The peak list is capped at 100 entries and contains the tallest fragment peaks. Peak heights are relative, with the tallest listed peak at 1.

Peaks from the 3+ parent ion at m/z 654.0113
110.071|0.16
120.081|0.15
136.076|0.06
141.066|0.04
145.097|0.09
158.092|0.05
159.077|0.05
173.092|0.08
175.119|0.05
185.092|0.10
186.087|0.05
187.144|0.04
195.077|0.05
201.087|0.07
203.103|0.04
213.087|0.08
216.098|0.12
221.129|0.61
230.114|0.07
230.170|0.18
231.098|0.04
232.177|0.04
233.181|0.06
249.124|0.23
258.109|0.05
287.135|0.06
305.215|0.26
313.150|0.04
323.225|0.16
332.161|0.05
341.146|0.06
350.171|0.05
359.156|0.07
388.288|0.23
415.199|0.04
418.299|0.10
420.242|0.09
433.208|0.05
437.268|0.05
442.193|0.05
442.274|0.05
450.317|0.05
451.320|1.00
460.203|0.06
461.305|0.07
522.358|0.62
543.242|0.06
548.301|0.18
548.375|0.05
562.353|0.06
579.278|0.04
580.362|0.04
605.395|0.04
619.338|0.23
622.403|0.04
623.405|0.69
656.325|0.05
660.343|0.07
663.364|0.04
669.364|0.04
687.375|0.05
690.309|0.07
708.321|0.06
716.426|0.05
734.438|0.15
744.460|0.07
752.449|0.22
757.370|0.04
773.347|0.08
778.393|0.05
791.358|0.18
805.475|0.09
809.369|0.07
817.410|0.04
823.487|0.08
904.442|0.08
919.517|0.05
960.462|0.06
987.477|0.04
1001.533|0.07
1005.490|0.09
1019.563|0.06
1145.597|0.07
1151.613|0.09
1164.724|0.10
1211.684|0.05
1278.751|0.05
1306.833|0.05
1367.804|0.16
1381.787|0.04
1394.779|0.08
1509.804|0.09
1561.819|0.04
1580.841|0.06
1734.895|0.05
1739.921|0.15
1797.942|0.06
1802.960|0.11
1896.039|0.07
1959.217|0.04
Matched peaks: immonium F at 120.081; internal TA-CO at 145.097; internal NA-CO at 158.092; internal TA at 173.092; internal TT-H2O at 185.092; internal NA at 186.087; internal AE at 201.087; internal TT at 203.103; internal ET-H2O at 213.087; internal TN at 216.098; a2+ at 221.129; internal TQ at 230.114; internal ET at 231.098; b2+ at 249.124; internal QE at 258.109; internal TNA at 287.135; cleaved tag at 305.215; b3-H2O+ at 332.161; internal TQE-H2O at 341.146; b3+ at 350.171; internal TQE at 359.156; b4-H2O+ at 433.208; y1+ at 451.320; internal TTQE at 460.203; y2+ at 522.358; b5+ at 579.278; y3-H2O+ at 605.395; y3+ at 623.405; b6-H2O+ at 690.309; b6+ at 708.321; y4-H2O+ at 734.438; y4+ at 752.449; b7-H2O+ at 791.358; y5-H2O+ at 805.475; b7+ at 809.369; y5+ at 823.487; b8-H2O+ at 904.442; y6-H2O+ at 919.517; b9-H2O+ at 1005.490; y11+ at 1509.804
Top candidate: TFTTQETITNAETAK[+304.2071]
Est. probability: 99%
Could also be: -
Theoretical neutral mass: 1959.0121 Da
Precursor mass error: -0.0 ppm
Bond coverage: 11 of 14
Source protein: Glucose-6-phosphate isomerase (Gpi, Q6P6V0)
Protein positions: 212-226
Species: Rattus norvegicus
Neutral mass: 1959.012 Da

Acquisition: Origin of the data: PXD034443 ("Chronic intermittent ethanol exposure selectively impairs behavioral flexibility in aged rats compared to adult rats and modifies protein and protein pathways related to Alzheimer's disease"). Sample species: Rattus norvegicus. Experimental condition: material: hippocampus; time: young adult (8 weeks old at start); tmt mix: ethanol gavage and water gavage rats; fraction: 11. enzyme=trypsin. These spectra were measured on Q Exactive HF.